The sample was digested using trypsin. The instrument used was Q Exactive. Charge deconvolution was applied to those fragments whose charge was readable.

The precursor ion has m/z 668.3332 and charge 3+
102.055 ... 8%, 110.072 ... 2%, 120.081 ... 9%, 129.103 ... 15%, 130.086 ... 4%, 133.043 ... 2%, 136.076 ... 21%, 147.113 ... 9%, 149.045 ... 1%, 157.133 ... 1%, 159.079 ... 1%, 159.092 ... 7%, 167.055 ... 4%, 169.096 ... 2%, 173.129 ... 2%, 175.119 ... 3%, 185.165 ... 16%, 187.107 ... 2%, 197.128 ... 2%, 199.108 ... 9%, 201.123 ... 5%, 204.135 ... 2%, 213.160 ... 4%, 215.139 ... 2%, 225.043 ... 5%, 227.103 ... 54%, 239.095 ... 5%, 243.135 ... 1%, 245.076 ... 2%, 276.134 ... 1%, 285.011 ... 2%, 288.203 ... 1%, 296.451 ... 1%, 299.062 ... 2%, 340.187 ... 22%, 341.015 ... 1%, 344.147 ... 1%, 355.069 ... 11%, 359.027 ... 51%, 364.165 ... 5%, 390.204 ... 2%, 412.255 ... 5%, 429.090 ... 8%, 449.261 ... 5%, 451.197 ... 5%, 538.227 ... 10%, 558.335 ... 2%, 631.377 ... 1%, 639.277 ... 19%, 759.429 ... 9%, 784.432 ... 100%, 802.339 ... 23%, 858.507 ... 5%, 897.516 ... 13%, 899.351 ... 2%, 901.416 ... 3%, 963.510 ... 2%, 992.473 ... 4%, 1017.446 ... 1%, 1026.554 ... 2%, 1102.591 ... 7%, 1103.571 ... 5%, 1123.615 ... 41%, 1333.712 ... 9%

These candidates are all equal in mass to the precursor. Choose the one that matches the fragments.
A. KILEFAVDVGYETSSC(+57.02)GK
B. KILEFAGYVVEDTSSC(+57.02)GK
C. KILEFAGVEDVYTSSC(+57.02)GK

Answer: C
Matched b and y ions by option: 7 for A, 8 for B and 11 for C.

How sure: secure, 99%
Peak assignments: imm E = 102.06, imm F = 120.08, y(1)-H2O = 129.10, y(1)-NH3 = 130.09, imm C(cam) = 133.04, imm Y = 136.08, y(1) = 147.11, y(2)-NH3 = 187.11, y(2) = 204.14, int(FAG) = 276.13, int(VED) = 344.15, y(3) = 364.17, int(LEF) = 390.20, y(4) = 451.20, y(5) = 538.23, b(5) = 631.38, y(6) = 639.28, y(7) = 802.34, b(8) = 858.51, y(8) = 901.42, b(10) = 1102.59